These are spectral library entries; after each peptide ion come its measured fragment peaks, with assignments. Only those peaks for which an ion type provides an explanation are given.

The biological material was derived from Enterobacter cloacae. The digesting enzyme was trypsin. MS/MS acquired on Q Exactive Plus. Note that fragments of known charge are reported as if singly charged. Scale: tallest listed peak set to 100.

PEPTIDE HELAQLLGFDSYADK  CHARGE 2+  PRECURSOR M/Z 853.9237
120.081 Th, 52 <imm. F>
129.102 Th, 32 <y(1)-H2O>
136.076 Th, 44 <imm. Y>
147.113 Th, 13 <y(1)>
239.115 Th, 28 <a(2)>
249.099 Th, 14 <b(2)-H2O>
262.141 Th, 20 <y(2)>
267.109 Th, 100 <b(2)>
313.187 Th, 12 <internal LAQ>
333.177 Th, 22 <y(3)>
362.184 Th, 40 <b(3)-H2O>
380.195 Th, 26 <b(3)>
451.233 Th, 19 <b(4)>
579.289 Th, 33 <b(5)>
583.269 Th, 28 <y(5)>
692.373 Th, 32 <b(6)>
698.302 Th, 12 <y(6)>
902.388 Th, 43 <y(8)>
1015.477 Th, 47 <y(9)>
1128.559 Th, 23 <y(10)>
1256.619 Th, 11 <y(11)>
1327.657 Th, 15 <y(12)>
1440.745 Th, 76 <y(13)>
Reliability: almost certain

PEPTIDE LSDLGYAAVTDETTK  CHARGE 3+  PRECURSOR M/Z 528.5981
129.103 Th, 21 <y(1)-H2O>
130.086 Th, 7 <y(1)-NH3>
136.076 Th, 47 <imm. Y>
143.118 Th, 13 <internal LG-CO>
147.113 Th, 12 <y(1)>
171.113 Th, 9 <internal LG>
173.129 Th, 11 <a(2)>
201.124 Th, 16 <b(2)>
217.081 Th, 8 <internal TD>
221.093 Th, 4 <internal GY>
229.119 Th, 6 <internal DL>
248.161 Th, 10 <y(2)>
286.140 Th, 6 <internal DLG>
292.130 Th, 5 <internal GYA>
298.141 Th, 6 <b(3)-H2O>
316.151 Th, 7 <b(3)>
334.178 Th, 5 <internal LGY>
349.210 Th, 14 <y(3)>
373.173 Th, 7 <internal SDLG>
387.189 Th, 5 <internal AVTD>
405.215 Th, 4 <internal LGYA>
460.244 Th, 6 <y(4)-H2O>
478.253 Th, 17 <y(4)>
486.256 Th, 5 <b(5)>
593.280 Th, 27 <y(5)>
631.309 Th, 4 <b(6)-H2O>
649.322 Th, 9 <b(6)>
676.313 Th, 7 <y(6)-H2O>
694.327 Th, 100 <y(6)>
702.349 Th, 4 <b(7)-H2O>
720.359 Th, 11 <b(7)>
773.385 Th, 6 <b(8)-H2O>
775.383 Th, 4 <y(7)-H2O>
791.402 Th, 4 <b(8)>
793.398 Th, 39 <y(7)>
864.435 Th, 17 <y(8)>
935.474 Th, 9 <y(9)>
Reliability: almost certain

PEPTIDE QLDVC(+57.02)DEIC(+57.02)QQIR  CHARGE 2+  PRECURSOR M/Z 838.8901
133.043 Th, 4 <imm. C(cam)>
175.119 Th, 23 <y(1)>
187.108 Th, 10 <internal DV-CO>
214.155 Th, 31 <a(2)>
215.102 Th, 2 <internal DV>
224.140 Th, 5 <b(2)-H2O>
225.123 Th, 11 <b(2)-NH3>
242.150 Th, 13 <b(2)>
276.065 Th, 4 <internal C(+57.02)D>
288.204 Th, 6 <y(2)>
339.167 Th, 18 <b(3)-H2O>
340.149 Th, 18 <b(3)-NH3>
357.178 Th, 18 <b(3)>
405.107 Th, 8 <internal C(+57.02)DE>
416.263 Th, 8 <y(3)>
438.239 Th, 6 <b(4)-H2O>
439.221 Th, 12 <b(4)-NH3>
456.247 Th, 4 <b(4)>
518.196 Th, 2 <internal C(+57.02)DEI>
527.296 Th, 2 <y(4)-NH3>
544.322 Th, 9 <y(4)>
687.332 Th, 3 <y(5)-NH3>
704.352 Th, 51 <y(5)>
713.294 Th, 5 <b(6)-H2O>
714.284 Th, 3 <b(6)-NH3>
817.436 Th, 24 <y(6)>
928.473 Th, 3 <y(7)-H2O>
946.475 Th, 25 <y(7)>
1061.505 Th, 47 <y(8)>
1221.539 Th, 100 <y(9)>
1320.607 Th, 26 <y(10)>
1435.636 Th, 78 <y(11)>
Reliability: almost certain

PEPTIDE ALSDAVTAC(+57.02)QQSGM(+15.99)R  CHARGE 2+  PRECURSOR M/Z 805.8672
145.060 Th, 4 <internal SG>
157.134 Th, 32 <a(2)>
171.112 Th, 7 <internal AV>
175.072 Th, 4 <internal SD-CO>
175.120 Th, 25 <y(1)>
185.129 Th, 17 <b(2)>
203.066 Th, 4 <internal SD>
274.104 Th, 20 <internal SDA>
379.177 Th, 4 <y(3)>
387.191 Th, 10 <b(4)>
430.233 Th, 8 <a(5)>
440.215 Th, 6 <b(5)-H2O>
458.226 Th, 21 <b(5)>
466.210 Th, 8 <y(4)>
594.268 Th, 10 <y(5)>
658.339 Th, 11 <b(7)>
722.322 Th, 13 <y(6)>
818.363 Th, 23 <y(7)-CH4SO>
882.361 Th, 33 <y(7)>
889.398 Th, 30 <b(9)>
953.392 Th, 50 <y(8)>
990.446 Th, 98 <y(9)-CH4SO>
1054.442 Th, 100 <y(9)>
1089.520 Th, 23 <y(10)-CH4SO>
1153.509 Th, 37 <y(10)>
1362.603 Th, 10 <y(13)-CH4SO>
Reliability: almost certain

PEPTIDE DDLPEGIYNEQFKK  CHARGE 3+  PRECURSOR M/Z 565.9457
120.081 Th, 41 <imm. F>
129.103 Th, 100 <y(1)-H2O>
130.086 Th, 13 <y(1)-NH3>
136.076 Th, 63 <imm. Y>
147.113 Th, 17 <y(1)>
203.066 Th, 18 <a(2)>
231.063 Th, 27 <b(2)>
793.422 Th, 21 <y(6)>
956.484 Th, 39 <y(7)>
1126.591 Th, 38 <y(9)>
1255.631 Th, 30 <y(10)>
1352.693 Th, 72 <y(11)>
Reliability: almost certain

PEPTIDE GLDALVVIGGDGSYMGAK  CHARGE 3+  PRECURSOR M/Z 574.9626
129.103 Th, 10 <y(1)-H2O>
130.086 Th, 4 <y(1)-NH3>
136.076 Th, 11 <imm. Y>
143.118 Th, 54 <a(2)>
147.113 Th, 7 <y(1)>
171.113 Th, 19 <b(2)>
171.149 Th, 3 <internal VV-CO>
173.056 Th, 4 <internal GD>
185.129 Th, 6 <internal AL>
185.165 Th, 15 <internal LV-CO>
187.071 Th, 7 <internal DA>
199.144 Th, 3 <internal VV>
200.139 Th, 3 <y(2)-H2O>
201.123 Th, 3 <y(2)-NH3>
213.160 Th, 8 <internal LV>
228.134 Th, 4 <internal IGG>
230.077 Th, 5 <internal GGD>
270.181 Th, 3 <internal VIG>
275.172 Th, 19 <y(3)>
284.198 Th, 8 <internal ALV>
286.140 Th, 13 <b(3)>
300.156 Th, 24 <internal LDA>
343.163 Th, 3 <internal IGGD>
357.178 Th, 16 <b(4)>
399.225 Th, 20 <internal DALV>
406.213 Th, 20 <y(4)>
442.270 Th, 4 <a(5)>
470.262 Th, 17 <b(5)>
569.333 Th, 18 <b(6)>
656.310 Th, 10 <y(6)>
668.399 Th, 8 <b(7)>
713.330 Th, 38 <y(7)>
828.354 Th, 10 <y(8)>
885.377 Th, 26 <y(9)>
924.389 Th, 5 <y(10)-H2O>
942.399 Th, 100 <y(10)>
1055.483 Th, 23 <y(11)>
1154.557 Th, 8 <y(12)>
Reliability: almost certain